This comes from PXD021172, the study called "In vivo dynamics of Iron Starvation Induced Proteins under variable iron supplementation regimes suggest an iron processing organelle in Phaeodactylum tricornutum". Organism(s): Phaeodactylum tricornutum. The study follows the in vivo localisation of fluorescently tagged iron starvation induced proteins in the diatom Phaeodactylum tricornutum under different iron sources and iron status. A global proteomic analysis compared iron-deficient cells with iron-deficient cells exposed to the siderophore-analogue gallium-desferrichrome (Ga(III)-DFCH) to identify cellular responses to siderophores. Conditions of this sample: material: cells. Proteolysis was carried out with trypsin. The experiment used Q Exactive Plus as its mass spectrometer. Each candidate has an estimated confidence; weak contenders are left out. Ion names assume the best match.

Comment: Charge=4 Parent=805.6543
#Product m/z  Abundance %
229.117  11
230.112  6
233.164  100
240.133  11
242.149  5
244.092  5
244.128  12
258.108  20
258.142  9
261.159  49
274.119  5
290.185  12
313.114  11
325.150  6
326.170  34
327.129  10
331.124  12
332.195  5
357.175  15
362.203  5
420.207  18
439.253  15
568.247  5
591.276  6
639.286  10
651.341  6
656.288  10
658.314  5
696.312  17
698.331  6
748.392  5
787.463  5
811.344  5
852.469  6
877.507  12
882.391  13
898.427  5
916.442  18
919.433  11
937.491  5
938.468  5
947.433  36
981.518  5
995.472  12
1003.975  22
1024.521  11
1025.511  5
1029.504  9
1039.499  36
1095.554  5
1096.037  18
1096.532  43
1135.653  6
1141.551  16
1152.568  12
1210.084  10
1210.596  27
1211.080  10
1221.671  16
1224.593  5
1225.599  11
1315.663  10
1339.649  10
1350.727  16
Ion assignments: 420.207 -> y4, 696.312 -> y6 +FE, 811.344 -> y7 +D, 882.391 -> y8 +A, 995.472 -> y9 +I, 1096.532 -> y10 +T, 1224.593 -> y11 +K, 1339.649 -> y12 +D, 947.433 -> y17++, 1003.975 -> y18++ +I, 1039.499 -> y19++ +A, 1096.037 -> y20++ +L, 1152.568 -> y21++ +I, 1210.084 -> y22++ +D, 261.159 -> b2 +FL, 332.195 -> b3 +A, 591.276 -> b6 +GSD, 916.442 -> b9 +PID, 258.142 -> y2-H2O, 898.427 -> b9-H2O, 233.164 -> a2, 229.117 -> internal-ID, 242.149 -> internal-LAG, 244.128 -> internal-DK, 326.170 -> internal-DPI, 331.124 -> internal-AGSD, 439.253 -> internal-PIDI, 1210.596 -> y22++ isotope
Assignment: FLAGSDPIDILAIGSC(+57.02)HIDKTIADFEGSEK
Reliability: 99%
PTMs: carbamidomethylation on C16
Monoisotopic mass: 3218.5805 Da
From protein: Myo-inositol 2-dehydrogenase putative (PHATR_3639, B5Y3B2)
Protein's organism: Phaeodactylum tricornutum
Measured neutral mass: 3218.588 Da
Stretches of unproven order: F1-L2, G4-D6, P7-I8, G14-I18, F25-E26, G27-K30